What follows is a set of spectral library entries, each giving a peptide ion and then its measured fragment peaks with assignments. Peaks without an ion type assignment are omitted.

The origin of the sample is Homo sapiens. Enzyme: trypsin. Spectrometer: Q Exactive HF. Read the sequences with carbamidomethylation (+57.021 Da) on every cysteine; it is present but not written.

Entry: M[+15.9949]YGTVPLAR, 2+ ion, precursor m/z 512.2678
112.087 / 8 = Imm-R-NH3
136.076 / 66 = Imm-Y
158.093 / 10 = y1-NH3
173.129 / 15 = int TV-CO
175.119 / 59 = y1
201.123 / 12 = int TV
211.144 / 10 = int PL
228.652 / 6 = y4(2+)
247.109 / 10 = b2-CH4SO
283.111 / 69 = a2
304.128 / 10 = b3-CH4SO
311.105 / 16 = b2
359.241 / 6 = y3
368.128 / 7 = b3
439.269 / 16 = y4-NH3
451.166 / 9 = b4-H2O
456.293 / 84 = y4
480.268 / 14 = precursor-CH4SO(2+)
503.758 / 7 = precursor-NH3(2+)
504.250 / 6 = b5-CH4SO
555.364 / 21 = y5
656.408 / 21 = y6
713.431 / 100 = y7
876.492 / 30 = y8
Chance of being right: 99%

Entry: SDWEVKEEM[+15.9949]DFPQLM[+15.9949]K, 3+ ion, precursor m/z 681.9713
120.081 / 79 = Imm-F
129.102 / 86 = y1-H2O
130.086 / 18 = y1-NH3
147.113 / 28 = y1
159.091 / 100 = Imm-W
175.071 / 14 = a2
203.066 / 20 = b2
230.150 / 8 = y2-CH4SO
294.147 / 20 = y2
339.202 / 8 = int PQL
407.235 / 15 = y3
518.185 / 8 = b4
535.295 / 6 = y4
568.345 / 35 = y5-CH4SO
615.311 / 7 = y5-NH3
632.345 / 50 = y5
714.332 / 11 = y11(2+)
779.406 / 14 = y6
828.397 / 7 = y13(2+)
1265.513 / 9 = b10
Chance of being right: 99%